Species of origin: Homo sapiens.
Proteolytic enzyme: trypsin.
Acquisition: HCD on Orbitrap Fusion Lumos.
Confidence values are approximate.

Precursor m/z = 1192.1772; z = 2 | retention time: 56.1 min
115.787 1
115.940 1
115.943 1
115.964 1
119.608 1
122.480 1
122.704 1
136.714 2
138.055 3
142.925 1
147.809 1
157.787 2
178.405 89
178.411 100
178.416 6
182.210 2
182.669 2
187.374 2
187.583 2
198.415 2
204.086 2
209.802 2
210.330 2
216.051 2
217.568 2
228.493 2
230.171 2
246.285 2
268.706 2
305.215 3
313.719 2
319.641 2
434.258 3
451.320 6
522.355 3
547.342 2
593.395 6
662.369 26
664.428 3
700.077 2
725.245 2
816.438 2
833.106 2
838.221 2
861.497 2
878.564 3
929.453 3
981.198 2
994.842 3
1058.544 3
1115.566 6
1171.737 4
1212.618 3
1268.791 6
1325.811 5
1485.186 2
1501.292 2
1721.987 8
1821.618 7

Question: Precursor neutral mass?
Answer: 2382.340 Da = 2 × (m/z − 1.00728).

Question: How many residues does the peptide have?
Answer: It has 19 residues.

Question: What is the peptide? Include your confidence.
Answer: [TMTpro]-Q[Deamidated]LDPGGGQGPPPVTLAAAK[TMTpro]
Posterior probability: 99%
Also possible: none close

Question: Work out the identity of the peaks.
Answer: b3 662.369, y16 1721.987, b9 1115.566, y3 593.395, y1 451.320, y10 1268.791, y11 1325.811, y9 1171.737, b8 1058.544, y4 664.428, b1 434.258, y6 878.564, b10 1212.618, y2 522.355, whole tag 305.215, y16++ 861.497, b2 547.342, b5 816.438

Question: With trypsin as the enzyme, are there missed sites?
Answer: No missed cleavages.

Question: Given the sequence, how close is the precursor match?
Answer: Error in ppm: -0.2 (calculated m/z 1192.1775).

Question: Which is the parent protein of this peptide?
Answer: Integrin alpha-3 (ITGA3, P26006), residues 876 to 894.